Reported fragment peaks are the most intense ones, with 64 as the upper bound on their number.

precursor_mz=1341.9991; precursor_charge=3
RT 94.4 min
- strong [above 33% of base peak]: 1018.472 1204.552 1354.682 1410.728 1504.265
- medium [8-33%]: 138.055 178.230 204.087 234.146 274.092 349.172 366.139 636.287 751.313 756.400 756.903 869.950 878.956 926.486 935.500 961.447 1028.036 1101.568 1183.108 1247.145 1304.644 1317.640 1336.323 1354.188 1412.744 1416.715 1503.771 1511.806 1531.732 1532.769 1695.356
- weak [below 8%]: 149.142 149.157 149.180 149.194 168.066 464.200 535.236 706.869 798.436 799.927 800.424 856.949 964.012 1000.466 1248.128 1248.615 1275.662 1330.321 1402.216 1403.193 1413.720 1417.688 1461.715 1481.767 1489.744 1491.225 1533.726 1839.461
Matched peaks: 234.146 (y2), 349.172 (y3), 464.200 (y4), 535.236 (y5), 636.287 (y6), 751.313 (y7), 961.447 (y9), 1018.472 (y10), 1204.552 (y11), 1317.640 (y12), 1416.715 (y13), 1531.732 (y14), 798.436 (b7), 1275.662 (b11), 1412.744 (b12), 706.869 (b12^2), 1511.806 (b13), 756.400 (b13^2), 799.927 (b14^2), 878.956 (b16^2), 935.500 (b17^2), 964.012 (b18^2), 1028.036 (b19^2), 1101.568 (b20^2), 1183.108 (b21^2), 1247.145 (b22^2), 1304.644 (b23^2), 1354.188 (b24^2), 1410.728 (b25^2), 1503.771 (b26^2), 1000.466 (y10-H2O), 869.950 (b16-H2O^2), 926.486 (b17-H2O^2), 1402.216 (b25-NH3^2), 1336.323 (precursor-NH3^3), 756.903 (b13^2 iso1), 800.424 (b14^2 iso1), 1354.682 (b24^2 iso1), 1504.265 (b26^2 iso1)
Sequence: LLLQNTDRFSSHVSGTLGQFYQDVLWGPLDTADDSK - 99%
PTMs: none
Theoretical neutral mass: 4022.9650 Da
Matched intensity: 77%
Cleavages seen: 23 of 35
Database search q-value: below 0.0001
From protein: Inter-alpha-trypsin inhibitor heavy chain H4 (ITIH4, Q3T052)
Protein positions: 845-880
Protein's organism: Bos taurus
Precursor neutral mass: 4022.975 Da
Residues whose order the peaks leave open: L1-D7, R8-S11, G15-T16, P28-L29, S35-K36

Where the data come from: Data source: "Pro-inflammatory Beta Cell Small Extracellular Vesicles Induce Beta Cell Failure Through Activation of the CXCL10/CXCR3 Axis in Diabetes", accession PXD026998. Sample from Mus musculus. The sample was digested using trypsin. Spectra were recorded on Orbitrap Fusion Lumos using HCD fragmentation.